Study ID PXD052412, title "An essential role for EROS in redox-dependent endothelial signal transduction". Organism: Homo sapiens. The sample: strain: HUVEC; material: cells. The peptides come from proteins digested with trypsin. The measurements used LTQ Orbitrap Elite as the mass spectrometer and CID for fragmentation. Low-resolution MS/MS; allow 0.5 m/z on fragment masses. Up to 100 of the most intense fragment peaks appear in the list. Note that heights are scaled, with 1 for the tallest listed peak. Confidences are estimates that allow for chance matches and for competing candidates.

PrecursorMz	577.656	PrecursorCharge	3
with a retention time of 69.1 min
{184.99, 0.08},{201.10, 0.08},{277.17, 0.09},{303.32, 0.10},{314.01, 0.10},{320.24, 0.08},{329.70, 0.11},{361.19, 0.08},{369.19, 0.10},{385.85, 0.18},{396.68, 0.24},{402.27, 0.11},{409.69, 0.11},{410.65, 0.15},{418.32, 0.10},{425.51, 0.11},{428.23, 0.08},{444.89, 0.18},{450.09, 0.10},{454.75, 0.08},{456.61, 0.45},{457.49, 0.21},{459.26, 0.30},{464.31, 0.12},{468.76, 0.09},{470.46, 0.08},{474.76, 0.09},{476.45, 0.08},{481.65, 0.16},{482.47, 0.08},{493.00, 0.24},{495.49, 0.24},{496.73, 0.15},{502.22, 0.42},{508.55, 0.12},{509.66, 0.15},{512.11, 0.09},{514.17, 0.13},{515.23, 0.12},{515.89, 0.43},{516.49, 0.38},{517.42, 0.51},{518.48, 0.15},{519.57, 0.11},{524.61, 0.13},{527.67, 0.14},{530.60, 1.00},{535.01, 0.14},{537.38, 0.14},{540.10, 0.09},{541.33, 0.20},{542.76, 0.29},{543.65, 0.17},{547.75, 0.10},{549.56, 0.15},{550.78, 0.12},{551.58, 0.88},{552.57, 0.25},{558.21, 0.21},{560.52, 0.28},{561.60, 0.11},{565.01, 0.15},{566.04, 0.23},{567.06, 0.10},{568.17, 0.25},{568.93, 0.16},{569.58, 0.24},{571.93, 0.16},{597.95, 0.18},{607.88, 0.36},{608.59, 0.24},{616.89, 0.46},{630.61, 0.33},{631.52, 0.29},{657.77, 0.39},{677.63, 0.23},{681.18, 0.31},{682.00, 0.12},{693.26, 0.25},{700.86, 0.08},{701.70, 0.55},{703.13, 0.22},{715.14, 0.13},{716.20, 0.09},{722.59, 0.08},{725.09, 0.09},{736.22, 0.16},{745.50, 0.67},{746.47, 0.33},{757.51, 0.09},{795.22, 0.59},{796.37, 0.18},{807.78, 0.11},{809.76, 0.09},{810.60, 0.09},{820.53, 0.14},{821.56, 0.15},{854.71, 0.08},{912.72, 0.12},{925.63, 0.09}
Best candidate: LAAGHELQPLAIVDQR, medium, 80%; alternatively AEGKAGGAAGLFAKQVQK, very low, 15%
More than one sequence is compatible with the scan.
Peaks accounted for, assuming the first: 551.58 (b11 2+) | 701.70 (y6) | 517.42 (y4) | 456.61 (y8 2+) | 515.89 (b10 2+) | 657.77 (b13 2+) | 607.88 (b12 2+) | 630.61 (y5) | 459.26 (b9 2+) | 518.48 (y4 M+1) | 820.53 (b8) | 715.14 (b14 2+) | 303.32 (y2) | 418.32 (y3) | 809.76 (y15 2+)